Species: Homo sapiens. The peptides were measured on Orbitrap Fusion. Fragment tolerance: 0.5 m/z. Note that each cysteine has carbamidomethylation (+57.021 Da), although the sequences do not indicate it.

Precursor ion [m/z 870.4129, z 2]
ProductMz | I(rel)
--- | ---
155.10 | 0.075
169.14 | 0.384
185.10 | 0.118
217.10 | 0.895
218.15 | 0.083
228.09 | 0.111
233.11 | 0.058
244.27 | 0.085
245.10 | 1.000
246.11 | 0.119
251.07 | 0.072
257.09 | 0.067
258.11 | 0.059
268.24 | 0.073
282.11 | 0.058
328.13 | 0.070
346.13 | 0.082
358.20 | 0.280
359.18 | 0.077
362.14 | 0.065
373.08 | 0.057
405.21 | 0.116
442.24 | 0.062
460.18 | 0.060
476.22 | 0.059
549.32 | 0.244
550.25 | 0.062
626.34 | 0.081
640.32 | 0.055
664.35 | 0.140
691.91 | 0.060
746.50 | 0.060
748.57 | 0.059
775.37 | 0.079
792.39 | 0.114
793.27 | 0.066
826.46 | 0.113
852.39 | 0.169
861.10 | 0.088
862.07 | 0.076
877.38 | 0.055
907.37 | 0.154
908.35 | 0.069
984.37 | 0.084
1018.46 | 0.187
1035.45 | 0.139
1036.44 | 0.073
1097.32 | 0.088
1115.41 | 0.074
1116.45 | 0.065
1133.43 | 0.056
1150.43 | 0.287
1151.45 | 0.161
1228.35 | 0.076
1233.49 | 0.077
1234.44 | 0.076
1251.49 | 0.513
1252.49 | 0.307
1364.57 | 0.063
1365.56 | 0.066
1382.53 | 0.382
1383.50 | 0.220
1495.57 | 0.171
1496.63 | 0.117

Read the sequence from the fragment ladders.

Precursor (2+) at m/z 870.4129: neutral mass 1738.811 Da.

y ions read from the C-terminal end; the starting point is water plus a proton (19.018):
y? 155.10: +136.08 = residues not identified by this step
y? 268.24: +113.14 = L/I
y? 405.21: +136.97 = H
y? 549.32: +144.11 = a gap (could be G + S, in either order)
y? 664.35: +115.03 = D
y? 792.39: +128.04 = K/Q
y? 907.37: +114.98 = D
y? 1035.45: +128.08 = K/Q
y? 1150.43: +114.98 = D
y? 1251.49: +101.06 = T
y? 1382.53: +131.04 = M
y? 1495.57: +113.04 = L/I
What is left from the last y ion to MH+: 244.25 = a gap (could be D + E, or F + P, or L/I + M, or M(+15.99) + P, in either order)

From the N-terminus, the b series, with one proton (1.007) as its origin:
b2 245.10: +244.09 = a gap (could be D + E, or F + P, or L/I + M, or M(+15.99) + P, in either order)
b3 358.20: +113.10 = L/I

Putting the steps together: [244.09]LMTD(K/Q)D(K/Q)D[144.11]HL[136.08]. This is not a full sequence. I and L are not distinguished.

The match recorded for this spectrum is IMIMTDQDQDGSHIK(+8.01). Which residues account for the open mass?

- IM: calculated 244.125, observed 244.09
- GS: calculated 144.053, observed 144.11
- K(+8.01): calculated 136.109, observed 136.08
Calculated mass 1738.811 Da; observed 1738.811 Da.

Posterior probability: 99%
Assigned peaks: y1 155.10; y2 268.24; y3 405.21; y5 549.32; y6 664.35; y7 792.39; y8 907.37; y9 1035.45; y10 1150.43; y11 1251.49; y11 2+ 626.34; y12 1382.53; y12 2+ 691.91; y13 1495.57; b2 245.10; b3 358.20; y2-NH3 251.07; y7-NH3 775.37; y9-NH3 1018.46; y10-NH3 1133.43; y11-H2O 1233.49; y12-H2O 1364.57; y12-NH3 1365.56; b2-NH3 228.09; a2 217.10; b3 iso1 359.18; y5 iso1 550.25; y7 iso1 793.27; y8 iso1 908.35; y9 iso1 1036.44; y10 iso1 1151.45; y11 iso1 1252.49; y12 iso1 1383.50; y13 iso1 1496.63